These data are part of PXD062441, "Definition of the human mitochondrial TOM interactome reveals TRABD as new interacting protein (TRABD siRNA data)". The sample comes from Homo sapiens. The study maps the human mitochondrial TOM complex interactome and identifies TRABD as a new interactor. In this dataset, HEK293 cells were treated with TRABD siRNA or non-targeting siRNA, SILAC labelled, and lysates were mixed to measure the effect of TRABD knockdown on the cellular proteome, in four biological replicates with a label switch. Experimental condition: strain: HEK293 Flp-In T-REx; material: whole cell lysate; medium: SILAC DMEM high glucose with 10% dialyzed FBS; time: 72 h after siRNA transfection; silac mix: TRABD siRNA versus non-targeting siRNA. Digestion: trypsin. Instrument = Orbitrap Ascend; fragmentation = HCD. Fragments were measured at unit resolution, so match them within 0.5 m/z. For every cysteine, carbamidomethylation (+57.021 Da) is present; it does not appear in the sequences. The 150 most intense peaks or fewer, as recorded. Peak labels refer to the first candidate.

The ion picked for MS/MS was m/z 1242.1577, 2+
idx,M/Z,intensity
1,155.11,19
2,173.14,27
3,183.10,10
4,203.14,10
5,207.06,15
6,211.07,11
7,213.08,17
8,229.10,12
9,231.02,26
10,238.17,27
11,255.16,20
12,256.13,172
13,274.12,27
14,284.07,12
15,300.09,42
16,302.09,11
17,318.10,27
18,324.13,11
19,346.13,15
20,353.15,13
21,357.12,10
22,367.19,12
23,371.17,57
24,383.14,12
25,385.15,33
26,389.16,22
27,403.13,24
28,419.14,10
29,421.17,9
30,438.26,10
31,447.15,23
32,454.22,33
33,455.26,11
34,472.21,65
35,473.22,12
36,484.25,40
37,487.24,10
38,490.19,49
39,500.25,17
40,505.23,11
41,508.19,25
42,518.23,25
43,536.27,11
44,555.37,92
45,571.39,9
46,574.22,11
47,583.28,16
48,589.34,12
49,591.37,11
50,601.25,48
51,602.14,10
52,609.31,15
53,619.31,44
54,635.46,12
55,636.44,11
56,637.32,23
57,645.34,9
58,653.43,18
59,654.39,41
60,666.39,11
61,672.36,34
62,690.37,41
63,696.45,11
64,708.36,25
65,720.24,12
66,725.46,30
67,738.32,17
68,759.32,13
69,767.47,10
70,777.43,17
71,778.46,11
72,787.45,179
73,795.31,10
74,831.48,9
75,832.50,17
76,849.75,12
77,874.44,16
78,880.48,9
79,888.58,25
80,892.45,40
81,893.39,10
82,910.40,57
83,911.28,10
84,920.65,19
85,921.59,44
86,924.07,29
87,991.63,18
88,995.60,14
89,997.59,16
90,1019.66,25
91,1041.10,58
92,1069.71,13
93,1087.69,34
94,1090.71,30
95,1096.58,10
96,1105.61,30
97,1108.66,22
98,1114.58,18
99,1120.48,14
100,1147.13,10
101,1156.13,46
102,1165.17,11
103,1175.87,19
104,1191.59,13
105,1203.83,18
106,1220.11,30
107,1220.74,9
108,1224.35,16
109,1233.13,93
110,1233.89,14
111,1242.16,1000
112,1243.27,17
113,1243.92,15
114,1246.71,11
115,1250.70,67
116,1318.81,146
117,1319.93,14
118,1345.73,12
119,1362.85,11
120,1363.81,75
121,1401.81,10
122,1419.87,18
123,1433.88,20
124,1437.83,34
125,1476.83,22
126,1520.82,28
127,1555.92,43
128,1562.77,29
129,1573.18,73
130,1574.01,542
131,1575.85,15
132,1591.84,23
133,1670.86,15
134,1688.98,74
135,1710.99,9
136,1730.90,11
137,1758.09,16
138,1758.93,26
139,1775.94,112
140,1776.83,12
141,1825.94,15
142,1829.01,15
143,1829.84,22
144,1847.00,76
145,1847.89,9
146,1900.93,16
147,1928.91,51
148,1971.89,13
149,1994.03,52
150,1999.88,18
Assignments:
mz,ion
256.13,y2 +TK(+8.01)
371.17,y3 +D
484.25,y4 +L
555.37,y5 +A
654.39,y6 +V
725.46,y7 +A
921.59,y9 +PV
1087.69,y10 +R(+10.01)
1250.70,y11 +Y
1363.81,y12 +L
1476.83,y13 +I
1574.01,y14 +P
787.45,y14(2+)
1688.98,y15 +D
1775.94,y16 +S
888.58,y16(2+)
1847.00,y17 +A
924.07,y17(2+)
1994.03,y18 +F
997.59,y18(2+)
1041.10,y19(2+) +S
1156.13,y21(2+) +TE
1191.59,y22(2+) +A
173.14,b2 +TA
274.12,b3 +T
403.13,b4 +E
490.19,b5 +S
795.31,b8 +FAS
910.40,b9 +D
1120.48,b11 +PI
1562.77,b14 +LYR(+10.01)
1829.84,b17 +PVA
1928.91,b18 +V
238.17,y2-H2O
353.15,y3-H2O
1069.71,y10-H2O
1345.73,y12-H2O
1555.92,y14-H2O
1670.86,y15-H2O
1829.01,y17-H2O
385.15,b4-H2O
472.21,b5-H2O
619.31,b6-H2O
690.37,b7-H2O
777.43,b8-H2O
892.45,b9-H2O
609.31,a6
1730.90,a16
1900.93,a18
1233.13,p-H2O(2+)
473.22,b5-H2O M+1
778.46,b8-H2O M+1
893.39,b9-H2O M+1
911.28,b9 M+1
1776.83,y16 M+1
1847.89,y17 M+1
Rank 1: TATESFASDPILYR(+10.01)PVAVALDTK(+8.01) (confidence 99%)
Elemental formula: C99[13C]12H177N21[15N]6O36 | Monoisotopic mass: 2482.3074 Da | Share of listed intensity explained: 50% | Organism: Homo sapiens | Precursor neutral mass: 2482.301 Da